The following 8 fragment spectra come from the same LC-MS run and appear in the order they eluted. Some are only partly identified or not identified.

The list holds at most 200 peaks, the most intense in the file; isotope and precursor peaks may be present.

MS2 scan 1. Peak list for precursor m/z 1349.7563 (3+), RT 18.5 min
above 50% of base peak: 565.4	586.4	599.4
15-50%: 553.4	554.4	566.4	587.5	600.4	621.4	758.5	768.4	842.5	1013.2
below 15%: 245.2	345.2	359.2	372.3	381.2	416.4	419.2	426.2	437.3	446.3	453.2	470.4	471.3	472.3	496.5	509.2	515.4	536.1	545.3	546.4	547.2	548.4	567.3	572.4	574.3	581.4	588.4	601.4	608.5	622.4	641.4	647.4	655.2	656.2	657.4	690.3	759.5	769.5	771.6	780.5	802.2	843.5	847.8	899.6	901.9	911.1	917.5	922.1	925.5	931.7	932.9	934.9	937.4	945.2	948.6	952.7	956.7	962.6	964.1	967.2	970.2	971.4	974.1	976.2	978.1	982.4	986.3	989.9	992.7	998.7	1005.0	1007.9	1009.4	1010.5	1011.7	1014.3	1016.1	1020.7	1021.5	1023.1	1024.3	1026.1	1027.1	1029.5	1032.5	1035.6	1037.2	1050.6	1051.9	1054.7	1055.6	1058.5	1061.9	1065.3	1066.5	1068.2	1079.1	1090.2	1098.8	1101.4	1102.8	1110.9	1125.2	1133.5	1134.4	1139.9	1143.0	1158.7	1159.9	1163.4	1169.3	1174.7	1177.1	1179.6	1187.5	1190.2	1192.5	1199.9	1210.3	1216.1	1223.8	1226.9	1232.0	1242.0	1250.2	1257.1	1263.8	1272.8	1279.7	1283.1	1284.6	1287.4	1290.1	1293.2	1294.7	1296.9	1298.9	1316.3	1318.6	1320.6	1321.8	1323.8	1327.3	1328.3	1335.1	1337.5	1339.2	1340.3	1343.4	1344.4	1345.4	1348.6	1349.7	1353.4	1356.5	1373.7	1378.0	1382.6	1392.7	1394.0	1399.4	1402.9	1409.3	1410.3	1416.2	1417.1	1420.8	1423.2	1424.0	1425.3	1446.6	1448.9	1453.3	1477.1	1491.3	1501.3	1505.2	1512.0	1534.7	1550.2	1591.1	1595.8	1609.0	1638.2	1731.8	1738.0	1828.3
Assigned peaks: no assignments
Call: no reliable match

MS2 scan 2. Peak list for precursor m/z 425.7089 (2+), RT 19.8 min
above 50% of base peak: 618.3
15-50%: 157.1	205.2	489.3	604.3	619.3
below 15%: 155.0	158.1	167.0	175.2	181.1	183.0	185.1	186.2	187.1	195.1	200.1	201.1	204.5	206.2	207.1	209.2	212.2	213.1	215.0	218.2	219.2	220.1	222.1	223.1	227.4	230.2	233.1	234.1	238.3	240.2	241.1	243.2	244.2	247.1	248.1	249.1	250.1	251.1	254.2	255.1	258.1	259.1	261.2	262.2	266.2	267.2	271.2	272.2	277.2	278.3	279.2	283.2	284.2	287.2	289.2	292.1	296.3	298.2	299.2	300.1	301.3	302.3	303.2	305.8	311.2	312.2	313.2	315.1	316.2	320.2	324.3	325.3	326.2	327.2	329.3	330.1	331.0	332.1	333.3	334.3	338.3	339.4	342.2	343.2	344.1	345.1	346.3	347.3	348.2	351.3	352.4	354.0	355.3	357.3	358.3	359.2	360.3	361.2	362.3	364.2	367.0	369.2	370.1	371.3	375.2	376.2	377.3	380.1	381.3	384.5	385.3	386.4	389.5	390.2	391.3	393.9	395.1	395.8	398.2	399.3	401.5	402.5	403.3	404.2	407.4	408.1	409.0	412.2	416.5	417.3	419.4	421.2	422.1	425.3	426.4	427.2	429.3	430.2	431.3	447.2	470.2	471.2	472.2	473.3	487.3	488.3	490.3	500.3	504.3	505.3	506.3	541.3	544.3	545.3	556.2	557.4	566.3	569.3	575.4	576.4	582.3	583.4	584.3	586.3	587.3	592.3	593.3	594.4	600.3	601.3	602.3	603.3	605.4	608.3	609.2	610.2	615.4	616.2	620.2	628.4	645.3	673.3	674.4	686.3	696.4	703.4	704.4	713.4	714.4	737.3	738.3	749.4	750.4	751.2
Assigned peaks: no assignments
Call: unassigned

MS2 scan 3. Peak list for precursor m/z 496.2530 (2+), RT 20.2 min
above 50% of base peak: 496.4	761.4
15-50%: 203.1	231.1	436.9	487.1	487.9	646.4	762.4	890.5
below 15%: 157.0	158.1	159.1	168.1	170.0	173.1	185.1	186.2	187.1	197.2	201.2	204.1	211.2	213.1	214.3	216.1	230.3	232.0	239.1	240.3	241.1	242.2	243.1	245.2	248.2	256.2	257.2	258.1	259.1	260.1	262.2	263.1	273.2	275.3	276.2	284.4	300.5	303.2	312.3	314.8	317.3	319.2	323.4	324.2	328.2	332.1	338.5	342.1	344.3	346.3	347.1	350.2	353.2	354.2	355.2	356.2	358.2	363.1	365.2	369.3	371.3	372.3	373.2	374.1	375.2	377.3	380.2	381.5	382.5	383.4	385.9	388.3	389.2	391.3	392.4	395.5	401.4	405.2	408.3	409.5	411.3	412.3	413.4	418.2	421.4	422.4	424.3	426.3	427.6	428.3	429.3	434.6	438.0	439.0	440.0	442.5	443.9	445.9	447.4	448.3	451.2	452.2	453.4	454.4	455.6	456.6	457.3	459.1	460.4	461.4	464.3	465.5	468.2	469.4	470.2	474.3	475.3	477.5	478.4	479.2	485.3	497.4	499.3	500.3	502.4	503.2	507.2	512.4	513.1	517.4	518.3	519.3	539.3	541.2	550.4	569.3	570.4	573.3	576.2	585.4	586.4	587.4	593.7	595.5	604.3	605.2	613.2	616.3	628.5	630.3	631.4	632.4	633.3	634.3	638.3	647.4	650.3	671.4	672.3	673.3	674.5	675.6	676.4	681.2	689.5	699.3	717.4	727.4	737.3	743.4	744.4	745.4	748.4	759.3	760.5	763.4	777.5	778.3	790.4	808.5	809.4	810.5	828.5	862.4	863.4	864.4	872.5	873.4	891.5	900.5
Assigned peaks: y2 (275.3) | y3 (388.3) | y4 (517.4) | y5 (646.4) | y6 (761.4) | y7 (890.5) | y7^2 (445.9) | b2 (231.1) | b3 (346.3) | b4 (475.3) | b5 (604.3) | b6 (717.4) | y6-18 (743.4) | y6-17 (744.4) | y7-18 (872.5) | y7-18^2 (436.9) | b2-18 (213.1) | a2 (203.1) | parent-18^2 (487.1) | y4 isotope (518.3) | b5 isotope (605.2) | y5 isotope (647.4) | y6-17 isotope (745.4) | y6 isotope (762.4) | y7-18 isotope (873.4) | y7 isotope (891.5)
Call: TEDEELKK
Certainty: more likely than not
Alternatives: none in contention

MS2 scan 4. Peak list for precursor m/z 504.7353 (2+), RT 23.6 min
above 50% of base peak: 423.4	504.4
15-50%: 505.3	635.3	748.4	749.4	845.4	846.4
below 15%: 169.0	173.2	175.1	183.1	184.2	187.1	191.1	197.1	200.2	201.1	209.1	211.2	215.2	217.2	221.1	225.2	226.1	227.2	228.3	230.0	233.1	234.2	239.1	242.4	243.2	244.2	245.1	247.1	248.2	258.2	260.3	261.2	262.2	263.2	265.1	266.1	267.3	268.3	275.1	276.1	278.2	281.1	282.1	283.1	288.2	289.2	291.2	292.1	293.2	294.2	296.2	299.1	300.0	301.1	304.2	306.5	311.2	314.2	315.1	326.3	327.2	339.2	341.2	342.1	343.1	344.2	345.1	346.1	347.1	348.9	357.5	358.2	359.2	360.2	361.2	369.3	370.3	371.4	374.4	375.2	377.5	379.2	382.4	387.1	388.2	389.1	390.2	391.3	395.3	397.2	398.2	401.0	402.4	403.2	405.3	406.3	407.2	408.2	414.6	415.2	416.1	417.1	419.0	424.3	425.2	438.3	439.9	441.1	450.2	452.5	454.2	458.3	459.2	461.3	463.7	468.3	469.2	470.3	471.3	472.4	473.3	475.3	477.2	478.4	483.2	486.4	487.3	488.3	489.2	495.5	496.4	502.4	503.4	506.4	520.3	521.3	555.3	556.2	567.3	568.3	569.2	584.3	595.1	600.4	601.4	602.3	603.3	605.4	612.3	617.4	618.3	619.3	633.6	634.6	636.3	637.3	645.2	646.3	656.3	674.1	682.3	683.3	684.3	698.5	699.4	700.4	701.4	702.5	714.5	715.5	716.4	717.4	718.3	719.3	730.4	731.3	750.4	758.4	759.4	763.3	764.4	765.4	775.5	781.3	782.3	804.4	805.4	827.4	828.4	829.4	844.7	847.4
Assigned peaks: no assignments
Call: no peptide assigned

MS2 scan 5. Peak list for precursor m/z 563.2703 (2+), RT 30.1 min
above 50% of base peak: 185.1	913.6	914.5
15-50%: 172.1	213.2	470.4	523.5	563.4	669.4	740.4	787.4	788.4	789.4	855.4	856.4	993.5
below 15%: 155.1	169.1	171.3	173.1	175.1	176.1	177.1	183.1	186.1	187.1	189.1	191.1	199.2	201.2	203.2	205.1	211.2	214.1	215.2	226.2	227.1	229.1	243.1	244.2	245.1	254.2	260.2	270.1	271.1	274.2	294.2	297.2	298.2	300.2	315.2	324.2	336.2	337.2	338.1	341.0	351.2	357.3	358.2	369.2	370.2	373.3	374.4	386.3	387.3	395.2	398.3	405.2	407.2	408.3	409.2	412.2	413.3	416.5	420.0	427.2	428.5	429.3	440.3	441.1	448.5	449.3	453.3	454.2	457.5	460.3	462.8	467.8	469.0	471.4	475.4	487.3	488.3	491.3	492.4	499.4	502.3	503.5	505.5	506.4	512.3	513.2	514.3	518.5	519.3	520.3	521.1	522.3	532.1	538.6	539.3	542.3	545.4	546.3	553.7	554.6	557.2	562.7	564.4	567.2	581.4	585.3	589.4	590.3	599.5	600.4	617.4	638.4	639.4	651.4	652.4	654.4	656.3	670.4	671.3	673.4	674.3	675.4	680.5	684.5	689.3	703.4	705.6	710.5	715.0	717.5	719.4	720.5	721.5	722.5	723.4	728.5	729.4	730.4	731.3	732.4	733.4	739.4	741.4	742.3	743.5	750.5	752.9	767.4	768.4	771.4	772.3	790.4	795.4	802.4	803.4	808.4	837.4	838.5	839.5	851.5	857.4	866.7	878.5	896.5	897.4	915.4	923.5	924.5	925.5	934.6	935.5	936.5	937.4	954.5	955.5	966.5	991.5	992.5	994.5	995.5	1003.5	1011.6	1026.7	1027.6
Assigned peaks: y2 (294.2) | y3 (351.2) | y4 (408.3) | y5 (522.3) | y6 (669.4) | y7 (740.4) | y8 (855.4) | y9 (954.5) | b2 (172.1) | b4 (386.3) | y9-18 (936.5) | b2-17 (155.1) | b3-17 (254.2) | b4-17 (369.2) | a3 (243.1) | y6 isotope (670.4) | y7 isotope (741.4) | y8 isotope (856.4) | y9 isotope (955.5)
Call: GNVDAFNGGFK
Certainty: almost certain
Alternatives: none in contention

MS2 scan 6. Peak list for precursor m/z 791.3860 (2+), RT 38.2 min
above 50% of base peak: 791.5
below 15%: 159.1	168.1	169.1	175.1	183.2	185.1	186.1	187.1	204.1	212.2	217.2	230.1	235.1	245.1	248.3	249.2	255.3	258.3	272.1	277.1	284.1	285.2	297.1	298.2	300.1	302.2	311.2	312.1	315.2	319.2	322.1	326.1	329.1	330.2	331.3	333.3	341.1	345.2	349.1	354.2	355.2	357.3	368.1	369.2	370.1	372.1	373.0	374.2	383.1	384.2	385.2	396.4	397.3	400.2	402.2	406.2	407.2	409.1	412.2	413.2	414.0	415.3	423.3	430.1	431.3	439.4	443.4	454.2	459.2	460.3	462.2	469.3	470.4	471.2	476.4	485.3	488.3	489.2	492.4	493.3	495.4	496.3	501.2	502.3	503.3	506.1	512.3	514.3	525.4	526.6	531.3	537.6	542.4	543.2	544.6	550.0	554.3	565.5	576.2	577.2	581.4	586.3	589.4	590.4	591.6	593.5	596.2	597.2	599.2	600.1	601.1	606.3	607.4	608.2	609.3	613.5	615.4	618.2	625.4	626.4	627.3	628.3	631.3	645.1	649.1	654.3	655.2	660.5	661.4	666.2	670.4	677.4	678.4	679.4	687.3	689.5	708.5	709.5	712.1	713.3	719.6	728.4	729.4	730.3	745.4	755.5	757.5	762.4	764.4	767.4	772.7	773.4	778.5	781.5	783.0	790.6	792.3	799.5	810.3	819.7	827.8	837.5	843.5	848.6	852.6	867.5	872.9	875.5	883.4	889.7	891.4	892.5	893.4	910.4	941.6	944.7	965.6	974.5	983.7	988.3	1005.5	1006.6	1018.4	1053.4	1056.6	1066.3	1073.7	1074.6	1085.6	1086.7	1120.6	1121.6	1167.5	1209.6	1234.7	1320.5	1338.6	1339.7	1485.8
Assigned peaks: no assignments
Call: unassigned

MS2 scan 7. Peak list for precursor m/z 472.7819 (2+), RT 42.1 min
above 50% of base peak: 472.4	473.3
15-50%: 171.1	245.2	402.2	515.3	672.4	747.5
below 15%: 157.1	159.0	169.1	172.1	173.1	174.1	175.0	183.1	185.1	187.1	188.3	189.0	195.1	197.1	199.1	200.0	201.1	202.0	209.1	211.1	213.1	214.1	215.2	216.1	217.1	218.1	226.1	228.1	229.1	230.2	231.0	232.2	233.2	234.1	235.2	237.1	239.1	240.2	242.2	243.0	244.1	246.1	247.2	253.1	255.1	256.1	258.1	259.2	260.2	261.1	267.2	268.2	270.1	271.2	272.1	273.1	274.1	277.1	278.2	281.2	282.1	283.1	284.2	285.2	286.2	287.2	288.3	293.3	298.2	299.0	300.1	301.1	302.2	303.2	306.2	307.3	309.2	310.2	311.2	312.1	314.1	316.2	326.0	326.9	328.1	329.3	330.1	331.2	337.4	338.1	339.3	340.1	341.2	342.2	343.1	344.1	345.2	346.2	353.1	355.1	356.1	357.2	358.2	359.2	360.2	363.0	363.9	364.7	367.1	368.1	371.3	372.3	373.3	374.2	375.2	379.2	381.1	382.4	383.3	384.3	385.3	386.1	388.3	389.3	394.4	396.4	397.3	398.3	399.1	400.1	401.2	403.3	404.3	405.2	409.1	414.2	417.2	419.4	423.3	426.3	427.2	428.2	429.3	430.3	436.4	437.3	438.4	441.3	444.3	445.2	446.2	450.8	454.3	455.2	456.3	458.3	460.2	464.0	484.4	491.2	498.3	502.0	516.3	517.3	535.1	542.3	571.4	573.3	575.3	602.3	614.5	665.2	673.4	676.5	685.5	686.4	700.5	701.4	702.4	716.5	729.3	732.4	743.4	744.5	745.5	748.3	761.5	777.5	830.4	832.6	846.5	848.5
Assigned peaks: no assignments
Call: unknown

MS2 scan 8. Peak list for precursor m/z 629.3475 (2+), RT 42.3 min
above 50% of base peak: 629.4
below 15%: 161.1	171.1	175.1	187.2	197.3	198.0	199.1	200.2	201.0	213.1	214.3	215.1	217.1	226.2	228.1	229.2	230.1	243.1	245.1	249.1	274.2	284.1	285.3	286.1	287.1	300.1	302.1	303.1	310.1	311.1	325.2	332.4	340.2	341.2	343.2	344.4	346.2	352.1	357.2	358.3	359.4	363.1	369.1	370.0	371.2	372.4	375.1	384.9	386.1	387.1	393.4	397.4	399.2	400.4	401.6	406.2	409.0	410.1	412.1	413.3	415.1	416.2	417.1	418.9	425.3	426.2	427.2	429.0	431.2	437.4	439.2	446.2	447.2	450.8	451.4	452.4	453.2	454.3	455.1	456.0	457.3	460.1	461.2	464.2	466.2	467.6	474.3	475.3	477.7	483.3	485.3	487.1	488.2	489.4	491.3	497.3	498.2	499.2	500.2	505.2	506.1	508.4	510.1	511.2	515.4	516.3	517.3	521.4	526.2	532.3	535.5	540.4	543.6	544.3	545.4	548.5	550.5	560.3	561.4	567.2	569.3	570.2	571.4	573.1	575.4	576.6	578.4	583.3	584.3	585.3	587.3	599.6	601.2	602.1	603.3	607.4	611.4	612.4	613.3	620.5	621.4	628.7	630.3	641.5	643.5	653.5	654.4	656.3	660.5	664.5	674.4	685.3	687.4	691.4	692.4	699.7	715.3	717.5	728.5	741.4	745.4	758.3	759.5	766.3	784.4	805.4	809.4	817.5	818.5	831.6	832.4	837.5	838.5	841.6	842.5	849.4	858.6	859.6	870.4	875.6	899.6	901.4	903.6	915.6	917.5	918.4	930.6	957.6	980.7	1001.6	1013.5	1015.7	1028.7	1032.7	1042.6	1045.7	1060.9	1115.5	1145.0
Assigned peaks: no assignments
Call: no confident match

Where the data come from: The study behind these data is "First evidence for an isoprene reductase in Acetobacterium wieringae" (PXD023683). Conditions of this sample: organism: enrichment culture (Acetobacterium wieringae and Comamonas sp.); material: cells; medium: H2/bicarbonate minimal medium; treatment: isoprene; time: 10 days. The proteins underwent trypsin digestion. MS instrument: Orbitrap Fusion Lumos | fragmentation: HCD. Fragment masses are of low resolution, good to about 0.5 m/z.